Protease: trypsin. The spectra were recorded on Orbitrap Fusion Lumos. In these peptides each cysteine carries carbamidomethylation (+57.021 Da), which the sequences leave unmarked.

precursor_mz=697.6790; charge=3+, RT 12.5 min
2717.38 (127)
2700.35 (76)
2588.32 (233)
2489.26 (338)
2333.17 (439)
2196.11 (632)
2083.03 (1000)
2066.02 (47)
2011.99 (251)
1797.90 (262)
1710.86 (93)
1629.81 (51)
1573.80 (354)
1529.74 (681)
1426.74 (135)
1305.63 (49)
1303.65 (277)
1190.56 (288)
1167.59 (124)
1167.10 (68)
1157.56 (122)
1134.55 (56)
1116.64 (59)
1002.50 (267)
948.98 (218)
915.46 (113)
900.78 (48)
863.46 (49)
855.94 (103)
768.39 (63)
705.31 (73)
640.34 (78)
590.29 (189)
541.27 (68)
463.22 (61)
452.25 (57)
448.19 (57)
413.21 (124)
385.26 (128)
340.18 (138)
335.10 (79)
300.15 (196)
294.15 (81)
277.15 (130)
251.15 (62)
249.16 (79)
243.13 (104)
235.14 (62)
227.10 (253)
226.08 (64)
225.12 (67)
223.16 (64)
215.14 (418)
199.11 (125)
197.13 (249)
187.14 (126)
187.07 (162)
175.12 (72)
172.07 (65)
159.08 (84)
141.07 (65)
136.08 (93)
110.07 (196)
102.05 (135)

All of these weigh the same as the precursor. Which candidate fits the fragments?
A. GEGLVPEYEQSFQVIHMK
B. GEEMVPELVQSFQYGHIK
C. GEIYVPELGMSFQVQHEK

Answer: C
Compare the matched b and y ions: 1 for A, 1 for B and 12 for C.

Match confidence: 99%
Assigned peaks:
m/z 413.21: y_3
m/z 541.27: y_4
m/z 640.34: y_5
m/z 768.39: y_6
m/z 915.46: y_7
m/z 1002.50: y_8
m/z 1190.56: y_10
m/z 1303.65: y_11
m/z 1529.74: y_13
m/z 187.07: b_2
m/z 300.15: b_3
m/z 463.22: b_4
m/z 159.08: a_2
m/z 340.18: PEL internal
m/z 102.05: imm E
m/z 110.07: imm H
m/z 136.08: imm Y